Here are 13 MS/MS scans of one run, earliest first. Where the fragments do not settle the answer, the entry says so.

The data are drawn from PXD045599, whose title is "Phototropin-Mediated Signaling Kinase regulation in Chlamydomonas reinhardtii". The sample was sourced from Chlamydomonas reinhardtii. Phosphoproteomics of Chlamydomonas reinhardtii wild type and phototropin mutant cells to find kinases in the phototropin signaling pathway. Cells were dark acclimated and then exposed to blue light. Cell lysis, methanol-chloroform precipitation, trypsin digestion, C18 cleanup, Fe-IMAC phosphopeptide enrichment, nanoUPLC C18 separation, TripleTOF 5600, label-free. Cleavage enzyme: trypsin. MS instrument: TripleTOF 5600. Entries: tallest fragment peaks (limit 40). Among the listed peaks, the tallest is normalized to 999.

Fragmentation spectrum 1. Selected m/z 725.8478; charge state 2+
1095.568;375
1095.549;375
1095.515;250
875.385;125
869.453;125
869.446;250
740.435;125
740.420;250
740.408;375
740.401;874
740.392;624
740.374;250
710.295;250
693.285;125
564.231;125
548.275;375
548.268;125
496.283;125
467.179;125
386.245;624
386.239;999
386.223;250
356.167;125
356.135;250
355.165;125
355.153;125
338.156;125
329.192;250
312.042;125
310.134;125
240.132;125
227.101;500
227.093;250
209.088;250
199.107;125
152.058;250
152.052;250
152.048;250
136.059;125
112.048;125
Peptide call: EPEPEEPEQPAAK
Reliability: 0.90
Modified residues: none
Calculated mass: 1449.6624 Da
Cleavages seen: 5 of 12
Marked peaks: 199.11 [a2+], 227.10 [b2+], 240.13 [internal-PAA], 386.24 [y4+], 548.27 [y10++], 564.23 [b5-H2O+], 710.30 [internal-PEEPEQ], 740.39 [y7+], 869.45 [y8+], 1095.52 [y10+]

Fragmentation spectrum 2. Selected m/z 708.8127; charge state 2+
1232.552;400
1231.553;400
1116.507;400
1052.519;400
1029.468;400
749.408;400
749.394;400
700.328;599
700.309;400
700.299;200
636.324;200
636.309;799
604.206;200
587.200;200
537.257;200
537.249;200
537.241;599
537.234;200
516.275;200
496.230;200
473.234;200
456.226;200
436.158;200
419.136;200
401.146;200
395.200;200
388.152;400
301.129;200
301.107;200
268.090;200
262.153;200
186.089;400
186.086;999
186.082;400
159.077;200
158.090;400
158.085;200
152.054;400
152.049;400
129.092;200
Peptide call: NADSTDLYQM(+15.99)SR
Reliability: 0.99
Modified residues: oxidation on M10
Calculated mass: 1415.5987 Da
Cleavages seen: 6 of 11
Marked peaks: 158.09 [a2+], 186.09 [b2+], 262.15 [y2+], 388.15 [b4+], 537.24 [y4+], 587.20 [b6-NH3+], 636.31 [y5-CH4SO+], 700.30 [p-NH3++], 700.31 [y5+], 749.39 [y6-CH4SO+], 1029.47 [y8+], 1116.51 [y9+]

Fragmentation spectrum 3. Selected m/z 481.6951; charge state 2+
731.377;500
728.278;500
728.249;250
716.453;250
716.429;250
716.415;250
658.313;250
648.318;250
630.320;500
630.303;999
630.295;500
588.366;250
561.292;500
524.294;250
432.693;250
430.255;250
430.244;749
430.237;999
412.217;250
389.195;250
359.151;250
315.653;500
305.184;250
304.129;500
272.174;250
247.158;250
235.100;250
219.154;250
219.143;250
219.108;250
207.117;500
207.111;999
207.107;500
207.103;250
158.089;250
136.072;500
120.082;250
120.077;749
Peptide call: SFS(+79.97)MGTPR
Reliability: 0.98
Modified residues: phosphorylation on S3
Calculated mass: 961.3729 Da
Cleavages seen: 4 of 7
Marked peaks: 120.08 [imm(F)], 207.11 [a2+], 272.17 [y2+], 304.13 [b3-H3PO4+], 315.65 [y6-H3PO4++], 389.20 [y7-H3PO4++], 430.24 [y4+], 561.29 [y5+], 630.30 [y6-H3PO4+], 728.28 [y6+]

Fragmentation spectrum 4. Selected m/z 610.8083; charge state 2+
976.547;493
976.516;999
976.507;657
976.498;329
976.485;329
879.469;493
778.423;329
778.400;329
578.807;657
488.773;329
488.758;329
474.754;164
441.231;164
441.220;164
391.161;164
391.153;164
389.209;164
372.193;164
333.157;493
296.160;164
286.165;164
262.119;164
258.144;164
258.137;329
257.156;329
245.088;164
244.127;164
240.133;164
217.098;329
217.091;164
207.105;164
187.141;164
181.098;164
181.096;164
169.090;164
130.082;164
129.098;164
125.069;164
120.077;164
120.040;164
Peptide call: M(+15.99)PPTIEFNQK
Reliability: 0.90
Modified residues: oxidation on M1
Calculated mass: 1219.5907 Da
Cleavages seen: 4 of 9
Marked peaks: 181.10 [b2-CH4SO+], 217.10 [a2+], 258.14 [y2-NH3+], 296.16 [internal-PPT], 372.19 [y3-NH3+], 389.21 [y3+], 391.16 [internal-EFN], 441.23 [internal-PTIE], 488.76 [y8++], 778.40 [y6+], 879.47 [y7+], 976.51 [y8+]

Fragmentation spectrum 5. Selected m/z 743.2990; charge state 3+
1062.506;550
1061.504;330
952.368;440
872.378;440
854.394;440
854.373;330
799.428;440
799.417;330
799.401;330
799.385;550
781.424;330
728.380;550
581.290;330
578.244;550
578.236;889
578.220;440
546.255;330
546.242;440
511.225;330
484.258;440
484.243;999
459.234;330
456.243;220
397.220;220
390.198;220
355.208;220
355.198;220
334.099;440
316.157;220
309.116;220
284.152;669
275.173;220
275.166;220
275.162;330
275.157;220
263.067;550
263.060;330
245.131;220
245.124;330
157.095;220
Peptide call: SPVAEPFAM(+15.99)DVES(+79.97)QS(+79.97)SDGAK
Reliability: 0.45
Other possibilities: SPVAEPFAM(+15.99)DVES(+79.97)QSS(+79.97)DGAK - 0.45
Localization is not certain.
Marked peaks, taking the likeliest candidate: 157.10 [a2+], 275.17 [y3+], 355.20 [b4+], 390.20 [y4+], 456.24 [a5+], 484.24 [b5+], 546.26 [y6-H3PO4+], 581.29 [b6+], 799.40 [b8+]

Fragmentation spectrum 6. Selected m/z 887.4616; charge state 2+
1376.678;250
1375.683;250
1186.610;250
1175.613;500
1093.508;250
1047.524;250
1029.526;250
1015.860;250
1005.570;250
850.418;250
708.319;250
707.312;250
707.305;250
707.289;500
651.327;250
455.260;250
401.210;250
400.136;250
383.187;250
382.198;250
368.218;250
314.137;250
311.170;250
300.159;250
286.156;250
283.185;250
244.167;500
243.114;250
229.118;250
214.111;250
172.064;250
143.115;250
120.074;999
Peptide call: AVEVTVQNLIGSGM(+15.99)DPK
Reliability: 0.90
Modified residues: oxidation on M14
Calculated mass: 1772.8979 Da
Cleavages seen: 5 of 16
Marked peaks: 143.12 [a2+], 244.17 [y2+], 300.16 [b3+], 707.31 [y7+], 1029.53 [y10-H2O+], 1047.52 [y10+], 1375.68 [y13+], 1376.68 [y13+ M+1]

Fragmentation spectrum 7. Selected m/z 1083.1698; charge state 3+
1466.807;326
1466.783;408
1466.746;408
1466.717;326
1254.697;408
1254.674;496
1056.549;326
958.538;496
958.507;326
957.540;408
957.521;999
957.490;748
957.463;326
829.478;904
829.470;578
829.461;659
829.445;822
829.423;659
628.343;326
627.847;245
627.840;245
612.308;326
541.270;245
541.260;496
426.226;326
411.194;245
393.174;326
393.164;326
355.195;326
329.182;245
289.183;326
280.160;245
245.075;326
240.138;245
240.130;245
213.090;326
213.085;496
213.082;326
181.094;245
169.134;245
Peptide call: GTVAAEKTEY(+79.97)EDEFMPDPTVGAPVSAADAAK
Reliability: 0.45
Other possibilities: GTVAAEKT(+79.97)EYEDEFMPDPTVGAPVSAADAAK - 0.15
Localization is not certain.
Marked peaks, taking the likeliest candidate: 240.14 [b3-H2O+], 289.18 [y3+], 329.18 [b4+], 355.20 [internal-PTVG], 541.26 [internal-PVSAAD], 627.84 [y14++], 628.34 [y14++ M+1], 829.45 [y9+], 957.49 [y11+], 1056.55 [y12+], 1254.67 [y14+], 1466.75 [y16+]

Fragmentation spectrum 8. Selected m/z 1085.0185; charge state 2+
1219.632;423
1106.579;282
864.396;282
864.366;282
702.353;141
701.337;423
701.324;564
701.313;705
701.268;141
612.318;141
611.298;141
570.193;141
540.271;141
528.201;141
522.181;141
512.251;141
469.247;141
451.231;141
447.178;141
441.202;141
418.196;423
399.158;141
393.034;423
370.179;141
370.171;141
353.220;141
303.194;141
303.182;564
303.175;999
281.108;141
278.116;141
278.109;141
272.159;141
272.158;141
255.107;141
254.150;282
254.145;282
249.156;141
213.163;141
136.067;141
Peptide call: VLYNDETDLLEYPADDGAR
Reliability: 0.60
Marked peaks: 213.16 [b2+], 303.18 [y3+], 522.18 [internal-YNDE], 701.32 [y7+], 864.40 [y8+]

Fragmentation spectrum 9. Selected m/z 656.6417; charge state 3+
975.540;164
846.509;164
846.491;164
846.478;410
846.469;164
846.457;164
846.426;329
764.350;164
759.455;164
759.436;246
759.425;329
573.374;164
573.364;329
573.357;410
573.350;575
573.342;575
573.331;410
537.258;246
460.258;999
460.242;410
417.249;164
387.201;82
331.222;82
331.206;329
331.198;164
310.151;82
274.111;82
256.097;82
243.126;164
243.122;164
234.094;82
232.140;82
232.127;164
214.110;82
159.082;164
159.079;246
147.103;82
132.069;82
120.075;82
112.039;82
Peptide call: TAHGTS(+79.97)TSGLESWIEVGR
Reliability: 0.25
Other possibilities: TAHGTSTS(+79.97)GLESWIEVGR - 0.20; TAHGT(+79.97)STSGLESWIEVGR - 0.20; TAHGTST(+79.97)SGLESWIEVGR - 0.15
Localization is not certain.
Marked peaks, taking the likeliest candidate: 232.14 [y2+], 310.15 [b3+], 331.21 [y3+], 387.20 [internal-SWI], 460.26 [y4+], 573.33 [y5+], 759.43 [y6+], 846.46 [y7+]

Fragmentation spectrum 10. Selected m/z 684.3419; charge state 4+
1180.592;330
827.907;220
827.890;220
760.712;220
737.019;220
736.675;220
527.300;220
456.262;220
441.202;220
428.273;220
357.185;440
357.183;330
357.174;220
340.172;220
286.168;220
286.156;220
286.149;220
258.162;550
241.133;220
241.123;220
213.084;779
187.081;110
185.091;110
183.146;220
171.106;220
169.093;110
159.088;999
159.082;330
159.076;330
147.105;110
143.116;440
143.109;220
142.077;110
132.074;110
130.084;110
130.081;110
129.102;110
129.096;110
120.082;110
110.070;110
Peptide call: GIWVAPDIDNPDYVHDDKLYNFK
Reliability: 0.60
Marked peaks: 110.07 [imm(H)], 120.08 [imm(F)], 129.10 [y1-H2O+], 130.08 [y1-NH3+], 143.12 [a2+], 286.15 [y4++], 456.26 [b4+], 527.30 [b5+], 736.68 [y18+++]

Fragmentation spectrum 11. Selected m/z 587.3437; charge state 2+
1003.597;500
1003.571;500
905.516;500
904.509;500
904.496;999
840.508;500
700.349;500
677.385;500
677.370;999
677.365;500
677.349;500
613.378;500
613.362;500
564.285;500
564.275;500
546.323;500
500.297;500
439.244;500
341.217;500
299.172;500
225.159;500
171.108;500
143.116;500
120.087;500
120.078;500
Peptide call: AVVNLLEM(+15.99)LR
Reliability: 0.90
Modified residues: oxidation on M8
Calculated mass: 1172.6587 Da
Cleavages seen: 4 of 9
Marked peaks: 143.12 [a2+], 341.22 [internal-NLL], 564.29 [y4+], 677.37 [y5+], 904.50 [y7+], 1003.57 [y8+]

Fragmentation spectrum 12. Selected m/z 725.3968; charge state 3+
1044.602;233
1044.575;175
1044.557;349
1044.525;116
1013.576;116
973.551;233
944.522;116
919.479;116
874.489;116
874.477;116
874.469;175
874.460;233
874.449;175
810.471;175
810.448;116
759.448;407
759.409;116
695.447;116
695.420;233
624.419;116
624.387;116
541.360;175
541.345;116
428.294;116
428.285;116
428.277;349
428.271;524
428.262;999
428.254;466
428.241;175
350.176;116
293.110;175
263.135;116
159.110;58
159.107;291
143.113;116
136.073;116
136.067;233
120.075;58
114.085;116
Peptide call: SVYEPLATGLVAVDAM(+15.99)IPVGR
Reliability: 0.90
Modified residues: oxidation on M16
Calculated mass: 2173.1453 Da
Cleavages seen: 6 of 20
Marked peaks: 136.07 [imm(Y)], 159.11 [a2+], 350.18 [b3+], 428.26 [y4+], 541.35 [y5+], 624.39 [y6-CH4SO+], 695.42 [y7-CH4SO+], 759.41 [y7+], 810.45 [y8-CH4SO+], 874.45 [y8+], 1044.56 [y10+]

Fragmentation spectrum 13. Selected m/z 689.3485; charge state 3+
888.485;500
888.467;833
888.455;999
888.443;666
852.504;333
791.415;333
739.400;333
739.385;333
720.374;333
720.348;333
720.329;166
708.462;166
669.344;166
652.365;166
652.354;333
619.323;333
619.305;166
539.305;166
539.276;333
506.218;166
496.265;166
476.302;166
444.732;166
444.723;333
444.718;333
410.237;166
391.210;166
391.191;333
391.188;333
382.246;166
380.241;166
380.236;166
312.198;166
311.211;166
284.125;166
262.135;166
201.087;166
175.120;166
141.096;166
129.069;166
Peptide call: GVS(+79.97)LAELSLIDPATIDSER
Reliability: 0.90
Other possibilities: GVSLAELS(+79.97)LIDPATIDSER - 0.05
Localization is not certain.
Modified residues: phosphorylation on S3
Calculated mass: 2064.9980 Da
Cleavages seen: 6 of 18
Marked peaks, taking the likeliest candidate: 175.12 [y1+], 284.13 [internal-DPA], 391.19 [y3+], 410.24 [b5-H3PO4+], 444.72 [y8++], 506.22 [y4+], 539.28 [b6-H3PO4+], 619.31 [y5+], 652.37 [b7-H3PO4+], 720.35 [y6+], 739.40 [b8-H3PO4+], 888.44 [y8+]